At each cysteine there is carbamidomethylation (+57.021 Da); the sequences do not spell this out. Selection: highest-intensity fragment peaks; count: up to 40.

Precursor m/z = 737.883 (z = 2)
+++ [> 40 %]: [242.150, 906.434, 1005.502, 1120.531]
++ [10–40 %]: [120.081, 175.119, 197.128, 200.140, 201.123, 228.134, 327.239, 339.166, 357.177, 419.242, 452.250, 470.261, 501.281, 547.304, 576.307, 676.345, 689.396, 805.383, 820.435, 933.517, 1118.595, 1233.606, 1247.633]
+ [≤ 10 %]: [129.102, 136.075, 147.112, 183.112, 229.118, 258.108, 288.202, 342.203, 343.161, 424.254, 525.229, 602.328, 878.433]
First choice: AGLLDVTEEQMIR
Confidence: 99%
Mods: none
Theoretical neutral mass: 1473.7497 Da
Share of listed intensity explained: 62%
Bonds covered: 10 of 12
Order not fixed by the main ion series: A1-L3
Annotation:
mz,ion
906.434,y(7)
1120.531,y(9)
242.150,b(3)
1005.502,y(8)
805.383,y(6)
175.119,y(1)
1233.606,y(10)
676.345,y(5)
547.304,y(4)
470.261,b(5)
419.242,y(3)
201.123,int. VT
452.250,b(5)-H2O
342.203,int. LLD
258.108,int. EQ
288.202,y(2)
229.118,int. LD
183.112,int. VT-H2O

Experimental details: The sample originates from Nematostella vectensis. Proteolysis: trypsin. These are HCD spectra acquired on Q Exactive.